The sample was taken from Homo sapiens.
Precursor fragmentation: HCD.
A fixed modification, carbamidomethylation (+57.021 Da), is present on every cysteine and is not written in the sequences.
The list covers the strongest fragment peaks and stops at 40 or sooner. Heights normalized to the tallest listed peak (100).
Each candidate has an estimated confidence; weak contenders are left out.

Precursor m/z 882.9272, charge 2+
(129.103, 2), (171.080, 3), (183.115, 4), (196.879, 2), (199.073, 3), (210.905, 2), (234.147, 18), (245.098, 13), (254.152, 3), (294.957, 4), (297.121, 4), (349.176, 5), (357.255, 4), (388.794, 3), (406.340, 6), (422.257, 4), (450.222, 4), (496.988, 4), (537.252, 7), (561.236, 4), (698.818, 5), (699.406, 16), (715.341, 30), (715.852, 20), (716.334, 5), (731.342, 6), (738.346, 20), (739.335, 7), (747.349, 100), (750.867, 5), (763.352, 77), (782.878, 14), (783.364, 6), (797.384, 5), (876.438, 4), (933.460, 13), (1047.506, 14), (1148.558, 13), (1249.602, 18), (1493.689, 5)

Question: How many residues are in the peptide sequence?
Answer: It contains 17 residues.

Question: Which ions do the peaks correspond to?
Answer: 234.147 y(2) | 349.176 y(3) | 450.222 y(4) | 537.252 y(5) | 763.352 y(7) | 876.438 y(8) | 933.460 y(9) | 1047.506 y(10) | 1148.558 y(11) | 1249.602 y(12) | 698.818 y(13) 2+ | 1493.689 y(14) | 747.349 y(14) 2+ | 129.103 y(1)-H2O | 738.346 y(14)-H2O 2+ | 183.115 b(2)-H2O | 254.152 b(3)-H2O | 245.098 int. PM[Oxidation] | 561.236 int. PM[Oxidation]TTN

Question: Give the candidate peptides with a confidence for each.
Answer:
- LSAPM[Oxidation]TTNGLPESTDSK, probability 99%